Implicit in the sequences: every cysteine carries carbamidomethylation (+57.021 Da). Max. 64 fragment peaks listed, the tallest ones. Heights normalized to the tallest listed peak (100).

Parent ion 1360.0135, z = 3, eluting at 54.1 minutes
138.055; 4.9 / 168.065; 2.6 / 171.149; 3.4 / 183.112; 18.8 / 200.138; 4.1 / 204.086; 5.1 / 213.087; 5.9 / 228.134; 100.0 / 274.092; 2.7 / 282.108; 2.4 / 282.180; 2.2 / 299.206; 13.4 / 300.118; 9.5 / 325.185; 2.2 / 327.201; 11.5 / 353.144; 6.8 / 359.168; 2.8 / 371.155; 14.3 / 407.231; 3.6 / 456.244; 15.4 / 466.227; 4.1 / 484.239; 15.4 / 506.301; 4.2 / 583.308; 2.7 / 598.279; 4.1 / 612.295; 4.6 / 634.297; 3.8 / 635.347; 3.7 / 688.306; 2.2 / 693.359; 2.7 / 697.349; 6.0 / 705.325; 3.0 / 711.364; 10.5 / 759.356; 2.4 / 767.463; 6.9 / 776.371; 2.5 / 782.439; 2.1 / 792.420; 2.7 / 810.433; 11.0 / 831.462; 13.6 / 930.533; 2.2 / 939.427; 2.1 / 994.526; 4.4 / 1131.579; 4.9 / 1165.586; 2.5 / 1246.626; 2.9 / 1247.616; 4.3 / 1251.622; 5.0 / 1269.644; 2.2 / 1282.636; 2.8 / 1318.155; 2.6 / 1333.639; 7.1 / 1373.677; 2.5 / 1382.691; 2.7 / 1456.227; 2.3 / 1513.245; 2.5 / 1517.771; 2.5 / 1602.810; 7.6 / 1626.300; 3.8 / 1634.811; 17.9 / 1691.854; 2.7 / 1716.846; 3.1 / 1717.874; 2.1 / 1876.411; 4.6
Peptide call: GAVVPDSALPFNFQAAYGLSDQLAQAISDHYPVEVM[Oxidation]LK (good, 90%)
Theoretical neutral mass: 4077.0194 Da; Precursor mass error: -0.2 ppm; Share of listed intensity explained: 72%; Backbone bonds with an ion: 17 of 37; Protein: Deoxyribonuclease-1 (DNASE1, P24855)
Matched peaks:
a_3	200.138
internal PD	213.087
b_3	228.134
internal PDS-H2O	282.108
internal ALP	282.180
a_4	299.206
internal PDS	300.118
b_4	327.201
internal PFN	359.168
internal PDSA	371.155
y_3	407.231
internal PDSAL	484.239
y_4	506.301
internal PFNFQ	634.297
y_5	635.347
b_8	697.349
y_7-CH4SO	767.463
a_9	782.439
b_9-H2O	792.420
b_9	810.433
y_7	831.462
y_8-CH4SO	930.533
y_8	994.526
y_9	1131.579
y_21++	1165.586
y_10	1246.626
y_11-CH4SO	1269.644
y_23++	1282.636
y_24++	1318.155
y_11	1333.639
y_25-NH3++	1373.677
y_13	1517.771
y_29-CH4SO++	1602.810
y_29-NH3++	1626.300
y_29++	1634.811
y_15	1716.846
y_31-H2O++	1717.874
y_34++	1876.411

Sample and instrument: The sample under study is from Homo sapiens. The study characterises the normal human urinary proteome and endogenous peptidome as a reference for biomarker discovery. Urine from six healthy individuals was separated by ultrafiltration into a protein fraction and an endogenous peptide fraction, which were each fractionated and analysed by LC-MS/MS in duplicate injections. Note that fragmentation was by HCD.